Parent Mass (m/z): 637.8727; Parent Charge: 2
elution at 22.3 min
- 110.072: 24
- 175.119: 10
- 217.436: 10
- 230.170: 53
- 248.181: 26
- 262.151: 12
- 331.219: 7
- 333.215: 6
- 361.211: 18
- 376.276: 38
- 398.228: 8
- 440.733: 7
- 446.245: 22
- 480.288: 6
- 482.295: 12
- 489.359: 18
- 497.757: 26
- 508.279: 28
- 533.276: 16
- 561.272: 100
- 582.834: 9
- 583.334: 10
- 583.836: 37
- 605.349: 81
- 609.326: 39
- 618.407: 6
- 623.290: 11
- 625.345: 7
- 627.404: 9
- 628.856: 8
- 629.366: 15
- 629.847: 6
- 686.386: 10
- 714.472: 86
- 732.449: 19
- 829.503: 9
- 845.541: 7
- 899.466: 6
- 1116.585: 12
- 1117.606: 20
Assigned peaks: b3 at 561.272 | y4 at 714.472 | cleaved tag at 230.170 | y1 at 376.276 | b2 at 446.245 | y2 at 489.359 | a3 at 533.276 | y5 at 829.503 | b1 at 331.219 | b6 at 899.466
Peptide: (tmt)-TDDPQLK(tmt)
Chance of being right: 0.80
Other possibilities: (tmt)-TDDPQIK(tmt) (confidence 0.20)
Leucine and isoleucine cannot be told apart here.
Measured neutral mass: 1273.731 Da

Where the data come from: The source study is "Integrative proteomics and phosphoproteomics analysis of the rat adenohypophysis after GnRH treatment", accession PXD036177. Sample species: Rattus norvegicus. Recorded for this sample: material: adenohypophysis; multiplexed conditions: negative control and GnRH (gonadorelin) treated. The peptides result from digestion with trypsin. Tandem mass spectra were obtained on Q Exactive HF by means of HCD fragmentation.